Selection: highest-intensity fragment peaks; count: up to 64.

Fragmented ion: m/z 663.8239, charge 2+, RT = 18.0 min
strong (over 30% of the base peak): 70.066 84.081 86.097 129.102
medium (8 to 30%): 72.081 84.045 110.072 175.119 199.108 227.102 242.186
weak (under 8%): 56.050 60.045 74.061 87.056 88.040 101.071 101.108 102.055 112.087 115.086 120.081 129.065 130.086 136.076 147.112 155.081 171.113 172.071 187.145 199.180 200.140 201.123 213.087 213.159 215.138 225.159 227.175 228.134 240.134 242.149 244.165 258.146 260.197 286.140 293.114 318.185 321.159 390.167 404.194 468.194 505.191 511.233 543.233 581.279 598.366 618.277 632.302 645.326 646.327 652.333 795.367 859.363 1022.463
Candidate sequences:
1) LKPEYDIM[+15.9949]C[+71.0371]K: confident, 99%
Mods: oxidation on M8 and propionamide on C9 | Molecular formula: C58H95N13O18S2 | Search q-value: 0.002 | Protein match: Obg-like ATPase 1 (OLA1, Q9NTK5) | Location: 179-188
Peak assignments: [(70.066, "imm(P)"), (84.045, "imm(E-H2O)"), (84.081, "imm(K-NH3)"), (86.097, "imm(L/I)"), (88.040, "imm(D)"), (101.108, "imm(K)"), (102.055, "imm(E)"), (129.102, "y1-H2O"), (130.086, "y1-NH3"), (136.076, "imm(Y)"), (147.112, "y1"), (225.159, "b2-NH3"), (242.186, "b2"), (321.159, "y2"), (390.167, "int PEY"), (404.194, "y3-CH4SO"), (468.194, "y3"), (505.191, "int PEYD"), (511.233, "y8-CH4SO++"), (543.233, "y8++"), (581.279, "y4"), (618.277, "int PEYDI"), (632.302, "y5-CH4SO"), (795.367, "y6-CH4SO"), (859.363, "y6")]

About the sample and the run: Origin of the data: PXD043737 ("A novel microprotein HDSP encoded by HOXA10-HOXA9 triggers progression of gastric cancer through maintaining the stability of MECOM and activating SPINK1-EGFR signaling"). Organism: Homo sapiens. Proteins were separated by SDS-PAGE, and the band at the HDSP molecular weight or the anti-Flag immunoprecipitates were digested in-gel with trypsin. Analysis was nano-LC-MS/MS on a Q Exactive with a Mascot search against UniProt human. Proteins were digested with trypsin. The instrument was Q Exactive HF, and the fragmentation method was HCD.